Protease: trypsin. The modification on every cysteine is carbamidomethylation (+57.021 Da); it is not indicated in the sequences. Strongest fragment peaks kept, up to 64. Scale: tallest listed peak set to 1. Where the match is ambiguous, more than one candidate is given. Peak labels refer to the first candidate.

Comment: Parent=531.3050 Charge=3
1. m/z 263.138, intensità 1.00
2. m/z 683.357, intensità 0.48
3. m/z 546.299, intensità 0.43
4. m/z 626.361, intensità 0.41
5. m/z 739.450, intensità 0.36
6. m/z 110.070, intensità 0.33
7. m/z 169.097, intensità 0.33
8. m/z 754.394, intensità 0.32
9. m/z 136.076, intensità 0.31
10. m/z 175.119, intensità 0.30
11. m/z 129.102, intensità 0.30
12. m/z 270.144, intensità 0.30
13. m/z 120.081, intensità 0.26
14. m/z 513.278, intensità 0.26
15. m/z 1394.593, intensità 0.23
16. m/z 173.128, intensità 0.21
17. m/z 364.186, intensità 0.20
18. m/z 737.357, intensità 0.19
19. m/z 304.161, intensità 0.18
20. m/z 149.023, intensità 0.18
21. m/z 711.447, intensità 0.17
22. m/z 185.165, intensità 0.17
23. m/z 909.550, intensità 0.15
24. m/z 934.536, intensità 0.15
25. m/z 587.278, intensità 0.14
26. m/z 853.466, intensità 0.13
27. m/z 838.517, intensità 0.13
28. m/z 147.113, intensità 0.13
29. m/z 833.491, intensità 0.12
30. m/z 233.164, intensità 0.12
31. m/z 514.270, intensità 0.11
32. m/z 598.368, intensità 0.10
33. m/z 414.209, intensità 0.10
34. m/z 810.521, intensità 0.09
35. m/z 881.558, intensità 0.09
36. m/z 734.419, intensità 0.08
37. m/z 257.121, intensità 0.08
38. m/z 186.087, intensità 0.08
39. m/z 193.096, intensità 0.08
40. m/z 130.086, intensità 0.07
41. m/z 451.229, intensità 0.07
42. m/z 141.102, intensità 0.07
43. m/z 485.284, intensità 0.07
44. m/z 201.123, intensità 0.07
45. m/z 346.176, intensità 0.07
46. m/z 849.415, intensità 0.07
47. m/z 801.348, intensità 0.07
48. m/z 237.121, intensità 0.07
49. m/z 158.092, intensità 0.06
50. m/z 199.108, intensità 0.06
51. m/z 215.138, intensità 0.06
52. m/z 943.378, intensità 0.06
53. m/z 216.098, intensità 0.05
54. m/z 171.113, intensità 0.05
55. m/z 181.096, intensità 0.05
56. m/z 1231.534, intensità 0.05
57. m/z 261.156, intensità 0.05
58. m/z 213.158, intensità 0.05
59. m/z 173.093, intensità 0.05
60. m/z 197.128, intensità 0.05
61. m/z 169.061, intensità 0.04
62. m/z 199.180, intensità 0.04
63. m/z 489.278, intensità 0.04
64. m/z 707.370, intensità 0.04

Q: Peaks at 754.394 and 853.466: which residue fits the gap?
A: The step is 99.072; valine (V) has residue mass 99.068 and matches it.

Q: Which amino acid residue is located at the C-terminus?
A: That is arginine (R).

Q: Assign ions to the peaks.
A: y6 683.36, y5 546.30, b5 626.36, b6 739.45, immonium H 110.07, y7 754.39, y1 175.12, b4 513.28, a6 711.45, b8 909.55, y8 853.47, b7 838.52, a5 598.37, b3 414.21, a7 810.52, a8 881.56, a4 485.28, y1-NH3 158.09, y4 489.28

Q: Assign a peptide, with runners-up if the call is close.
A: REQVLIVAHGNSLR (99%)

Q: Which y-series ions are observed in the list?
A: y1, y4, y5, y6, y7 and y8.

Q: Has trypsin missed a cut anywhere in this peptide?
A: After R1; 1 in total.

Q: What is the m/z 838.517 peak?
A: At m/z 838.517: b7, corresponding to the first 7 residues (REQVLIV), charge 1+.

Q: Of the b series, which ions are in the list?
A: b3, b4, b5, b6, b7 and b8.